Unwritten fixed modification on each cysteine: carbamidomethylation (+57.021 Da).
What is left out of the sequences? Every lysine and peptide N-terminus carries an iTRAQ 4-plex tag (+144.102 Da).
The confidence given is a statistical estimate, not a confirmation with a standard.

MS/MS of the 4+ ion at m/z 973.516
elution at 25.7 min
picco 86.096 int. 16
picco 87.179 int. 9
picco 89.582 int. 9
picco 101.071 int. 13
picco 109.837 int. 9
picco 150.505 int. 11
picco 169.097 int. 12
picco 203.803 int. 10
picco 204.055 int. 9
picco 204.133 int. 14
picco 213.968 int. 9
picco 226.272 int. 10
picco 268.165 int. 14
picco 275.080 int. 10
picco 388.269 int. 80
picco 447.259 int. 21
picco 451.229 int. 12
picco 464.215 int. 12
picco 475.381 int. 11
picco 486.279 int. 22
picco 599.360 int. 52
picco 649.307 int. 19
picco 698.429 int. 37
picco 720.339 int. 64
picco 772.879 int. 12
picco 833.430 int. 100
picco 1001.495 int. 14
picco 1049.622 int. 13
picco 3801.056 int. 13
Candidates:
- AVGNIVTGTDEQTQVVLNCDVLSHFPNLLSHPK, 0.60
Peak labels: y2 = 388.269; b5 = 599.360; b6 = 698.429; b4 = 486.279; L/I immonium = 86.096; y8 = 1049.622; Q immonium = 101.071

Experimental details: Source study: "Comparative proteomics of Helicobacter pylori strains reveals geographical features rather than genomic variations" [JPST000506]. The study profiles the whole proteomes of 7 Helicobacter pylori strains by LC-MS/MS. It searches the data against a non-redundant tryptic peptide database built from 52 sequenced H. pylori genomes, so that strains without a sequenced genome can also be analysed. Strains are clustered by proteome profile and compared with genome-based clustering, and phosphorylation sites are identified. Cleavage enzyme: trypsin.